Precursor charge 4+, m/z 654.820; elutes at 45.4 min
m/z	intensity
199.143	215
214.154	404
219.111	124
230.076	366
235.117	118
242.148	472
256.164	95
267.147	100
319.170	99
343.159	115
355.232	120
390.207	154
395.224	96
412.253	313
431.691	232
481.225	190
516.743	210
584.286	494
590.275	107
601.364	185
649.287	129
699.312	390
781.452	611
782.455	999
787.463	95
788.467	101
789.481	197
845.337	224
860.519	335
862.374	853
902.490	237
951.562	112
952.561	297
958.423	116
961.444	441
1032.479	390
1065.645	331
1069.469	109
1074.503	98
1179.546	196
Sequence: VVGIPHGLEDWSFFAVYDGHAGSR (0.90)
Chemical formula: C121H170N32O34
Intensity explained: 42%
Backbone bonds with an ion: 10 of 23
Organism: Homo sapiens
Annotated peaks: b(2) (199.143); int(FA) (219.111); int(PH) (235.117); b(3) (256.164); y(3) (319.170); y(4) (390.207); y(8)++ (431.691); y(9)++ (481.225); y(10)++ (516.743); y(6) (584.286); y(11)++ (590.275); int(PHGLED) (649.287); y(7) (699.312); y(8) (862.374); y(9) (961.444); y(10) (1032.479); y(11) (1179.546)

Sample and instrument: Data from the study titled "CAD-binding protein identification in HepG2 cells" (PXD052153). The sample derives from Homo sapiens. Recorded for this sample: strain: HepG2; material: cell lysate; genotype: stable expression of FLAG-tagged CAD; treatment: pull-down with bait FLAG-CAD; extract: anti-FLAG M2 affinity purification, on-bead tryptic digest. enzyme=trypsin. The mass spectrometer used was Q Exactive, with HCD as the fragmentation method.